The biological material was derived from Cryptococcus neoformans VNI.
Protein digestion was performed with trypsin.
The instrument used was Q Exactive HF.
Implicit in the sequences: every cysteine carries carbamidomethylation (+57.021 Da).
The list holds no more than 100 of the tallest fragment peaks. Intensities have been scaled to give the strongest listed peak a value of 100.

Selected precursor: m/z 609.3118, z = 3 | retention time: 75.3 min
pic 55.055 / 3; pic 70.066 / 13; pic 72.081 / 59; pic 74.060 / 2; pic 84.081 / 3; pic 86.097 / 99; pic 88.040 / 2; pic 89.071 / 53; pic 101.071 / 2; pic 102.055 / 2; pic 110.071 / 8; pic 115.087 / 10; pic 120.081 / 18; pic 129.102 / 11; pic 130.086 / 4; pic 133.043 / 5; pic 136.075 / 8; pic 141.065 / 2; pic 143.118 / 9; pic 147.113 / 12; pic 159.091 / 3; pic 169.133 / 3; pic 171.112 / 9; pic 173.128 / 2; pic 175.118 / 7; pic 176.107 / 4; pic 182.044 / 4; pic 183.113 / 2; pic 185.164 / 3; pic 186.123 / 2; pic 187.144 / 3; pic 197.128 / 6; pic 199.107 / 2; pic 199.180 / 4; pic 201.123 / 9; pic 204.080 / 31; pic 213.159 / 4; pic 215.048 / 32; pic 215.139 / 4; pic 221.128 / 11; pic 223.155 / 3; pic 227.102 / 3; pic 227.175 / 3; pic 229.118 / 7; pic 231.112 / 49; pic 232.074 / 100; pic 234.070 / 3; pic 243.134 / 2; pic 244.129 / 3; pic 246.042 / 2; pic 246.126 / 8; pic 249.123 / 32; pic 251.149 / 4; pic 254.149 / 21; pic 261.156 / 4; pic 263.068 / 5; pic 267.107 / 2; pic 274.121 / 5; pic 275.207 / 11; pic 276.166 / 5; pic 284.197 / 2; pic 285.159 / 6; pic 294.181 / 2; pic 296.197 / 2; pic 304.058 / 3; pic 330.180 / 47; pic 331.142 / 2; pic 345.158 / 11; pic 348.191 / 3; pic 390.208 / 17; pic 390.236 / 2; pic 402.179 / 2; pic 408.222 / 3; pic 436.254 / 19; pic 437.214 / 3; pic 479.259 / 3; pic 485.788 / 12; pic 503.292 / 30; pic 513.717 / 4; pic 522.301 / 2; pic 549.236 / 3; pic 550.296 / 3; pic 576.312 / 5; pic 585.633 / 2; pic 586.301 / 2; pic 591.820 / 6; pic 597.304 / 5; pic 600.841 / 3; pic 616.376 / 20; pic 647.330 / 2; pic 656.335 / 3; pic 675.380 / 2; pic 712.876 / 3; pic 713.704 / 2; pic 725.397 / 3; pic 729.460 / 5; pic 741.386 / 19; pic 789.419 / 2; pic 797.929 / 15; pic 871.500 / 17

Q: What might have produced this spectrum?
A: ACLGLEHSNDLLLNTR - confident, 99%

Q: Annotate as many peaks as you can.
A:
m/z 74.060: Imm-T
m/z 86.097: Imm-L/I
m/z 88.040: Imm-D
m/z 102.055: Imm-E
m/z 110.071: Imm-H
m/z 133.043: Imm-C(cam)
m/z 175.118: y1
m/z 204.080: a2
m/z 232.074: b2
m/z 276.166: y2
m/z 284.197: int LGL
m/z 331.142: int CLG
m/z 345.158: b3
m/z 390.208: y3
m/z 402.179: b4
m/z 437.214: int GLEH
m/z 503.292: y4
m/z 549.236: b10++
m/z 585.633: y15+++
m/z 616.376: y5
m/z 647.330: y11-H2O++
m/z 656.335: y11++
m/z 712.876: y12++
m/z 729.460: y6
m/z 741.386: y13++
m/z 789.419: y14-NH3++
m/z 797.929: y14++